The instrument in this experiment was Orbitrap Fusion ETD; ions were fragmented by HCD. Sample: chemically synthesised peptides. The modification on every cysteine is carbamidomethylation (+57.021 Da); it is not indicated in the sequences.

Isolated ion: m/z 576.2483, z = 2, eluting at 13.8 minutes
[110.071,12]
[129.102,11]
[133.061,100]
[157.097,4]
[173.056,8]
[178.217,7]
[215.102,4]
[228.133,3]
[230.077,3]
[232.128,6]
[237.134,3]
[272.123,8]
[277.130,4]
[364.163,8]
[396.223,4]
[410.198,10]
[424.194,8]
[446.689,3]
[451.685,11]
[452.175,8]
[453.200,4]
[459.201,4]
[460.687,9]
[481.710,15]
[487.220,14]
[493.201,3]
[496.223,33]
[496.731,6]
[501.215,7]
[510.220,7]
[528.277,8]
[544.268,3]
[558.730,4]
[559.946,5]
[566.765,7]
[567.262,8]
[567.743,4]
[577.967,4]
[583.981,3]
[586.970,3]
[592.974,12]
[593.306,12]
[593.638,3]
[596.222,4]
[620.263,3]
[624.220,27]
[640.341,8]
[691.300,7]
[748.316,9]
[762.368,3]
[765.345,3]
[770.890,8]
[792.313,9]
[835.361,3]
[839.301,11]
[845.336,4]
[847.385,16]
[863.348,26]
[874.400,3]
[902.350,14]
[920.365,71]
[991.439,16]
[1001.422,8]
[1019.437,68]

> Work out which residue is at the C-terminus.
N (asparagine).

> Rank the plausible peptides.
GDGPCHPAAGVN
Posterior probability: 99%

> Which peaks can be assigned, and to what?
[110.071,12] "imm(H)"
[129.102,11] "internal GV-CO"
[133.061,100] "y1"
[157.097,4] "internal GV"
[173.056,8] "b2"
[178.217,7] "unassigned"
[215.102,4] "y2-NH3"
[228.133,3] "internal AGV"
[230.077,3] "b3"
[232.128,6] "y2"
[237.134,3] "unassigned"
[272.123,8] "y3-NH3"
[277.130,4] "unassigned"
[364.163,8] "unassigned"
[396.223,4] "internal PAAGV"
[410.198,10] "unassigned"
[424.194,8] "unassigned"
[446.689,3] "unassigned"
[451.685,11] "b10-H2O^2"
[452.175,8] "internal GPCH"
[453.200,4] "y9-NH3^2"
[459.201,4] "unassigned"
[460.687,9] "b10^2"
[481.710,15] "y10-NH3^2"
[487.220,14] "unassigned"
[493.201,3] "unassigned"
[496.223,33] "unassigned"
[496.731,6] "unassigned"
[501.215,7] "b11-H2O^2"
[510.220,7] "b11^2"
[528.277,8] "y6"
[544.268,3] "unassigned"
[558.730,4] "unassigned"
[559.946,5] "unassigned"
[566.765,7] "unassigned"
[567.262,8] "unassigned"
[567.743,4] "unassigned"
[577.967,4] "unassigned"
[583.981,3] "unassigned"
[586.970,3] "unassigned"
[592.974,12] "unassigned"
[593.306,12] "unassigned"
[593.638,3] "unassigned"
[596.222,4] "a6"
[620.263,3] "unassigned"
[624.220,27] "b6"
[640.341,8] "unassigned"
[691.300,7] "unassigned"
[748.316,9] "unassigned"
[762.368,3] "unassigned"
[765.345,3] "unassigned"
[770.890,8] "unassigned"
[792.313,9] "b8"
[835.361,3] "a9"
[839.301,11] "unassigned"
[845.336,4] "b9-H2O"
[847.385,16] "unassigned"
[863.348,26] "b9"
[874.400,3] "unassigned"
[902.350,14] "b10-H2O"
[920.365,71] "b10"
[991.439,16] "a11"
[1001.422,8] "b11-H2O"
[1019.437,68] "b11"

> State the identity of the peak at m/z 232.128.
The identity of the m/z 232.128 peak is y2: the last 2 residues (VN), charge 1+.

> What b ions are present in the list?
b2, b3, b6, b8, b9, b10 and b11.

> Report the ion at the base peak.
m/z 133.061: y1, the last residue (N), charge 1+.

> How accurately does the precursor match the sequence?
m/z calculated: 576.2486. Resulting error: -0.4 ppm.